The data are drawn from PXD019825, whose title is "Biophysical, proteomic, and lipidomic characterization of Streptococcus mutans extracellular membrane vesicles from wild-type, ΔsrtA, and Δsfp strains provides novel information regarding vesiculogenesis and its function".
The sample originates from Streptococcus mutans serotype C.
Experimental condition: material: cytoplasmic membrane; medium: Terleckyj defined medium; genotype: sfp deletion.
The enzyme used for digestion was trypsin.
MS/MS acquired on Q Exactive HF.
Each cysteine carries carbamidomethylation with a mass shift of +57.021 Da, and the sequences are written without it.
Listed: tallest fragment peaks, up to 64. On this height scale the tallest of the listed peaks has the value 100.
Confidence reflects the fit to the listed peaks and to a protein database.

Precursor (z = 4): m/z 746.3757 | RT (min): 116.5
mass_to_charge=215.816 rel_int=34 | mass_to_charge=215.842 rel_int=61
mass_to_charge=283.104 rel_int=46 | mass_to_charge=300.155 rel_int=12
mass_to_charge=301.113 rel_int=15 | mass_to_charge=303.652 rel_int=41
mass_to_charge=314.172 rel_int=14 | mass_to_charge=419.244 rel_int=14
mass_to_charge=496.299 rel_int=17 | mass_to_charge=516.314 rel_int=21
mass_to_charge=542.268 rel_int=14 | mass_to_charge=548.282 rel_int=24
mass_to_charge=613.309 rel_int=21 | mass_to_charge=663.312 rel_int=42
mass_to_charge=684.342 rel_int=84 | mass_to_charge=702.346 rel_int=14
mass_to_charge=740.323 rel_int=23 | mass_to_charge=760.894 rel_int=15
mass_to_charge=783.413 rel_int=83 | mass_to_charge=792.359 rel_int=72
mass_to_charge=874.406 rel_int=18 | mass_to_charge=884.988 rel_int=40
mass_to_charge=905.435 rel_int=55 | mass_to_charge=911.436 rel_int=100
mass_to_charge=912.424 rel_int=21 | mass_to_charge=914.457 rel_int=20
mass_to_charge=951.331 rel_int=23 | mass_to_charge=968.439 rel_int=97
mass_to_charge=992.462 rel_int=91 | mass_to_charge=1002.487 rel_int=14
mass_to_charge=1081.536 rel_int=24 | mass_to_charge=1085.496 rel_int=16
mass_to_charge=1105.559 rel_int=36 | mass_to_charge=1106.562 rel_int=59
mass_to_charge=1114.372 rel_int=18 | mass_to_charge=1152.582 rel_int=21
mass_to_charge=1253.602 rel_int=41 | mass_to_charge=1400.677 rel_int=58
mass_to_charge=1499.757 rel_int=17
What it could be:
1. HIGAYAAVMNGVDAIVFTAGIGENDAHIR 90%
Modifications: none | Molecular formula: C131H204N38O40S | Calculated mass: 2981.4818 Da | Precursor error: -2.7 ppm | Explained intensity: 40% | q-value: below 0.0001 | From protein: Acetate kinase (ackA, Q8DS57) | Residues: 313-341 | Neutral mass: 2981.474 Da
Matched peaks:
ion	m/z
int. GEN-H2O	283.104
int. DAI	300.155
int. GEN	301.113
y_4+	496.299
b_5+	542.268
b_6+	613.309
b_7+	684.342
b_8+	783.413
y_8+	911.436
b_9+	914.457
y_10+	1081.536
y_11+	1152.582
y_12+	1253.602
y_13+	1400.677
y_14+	1499.757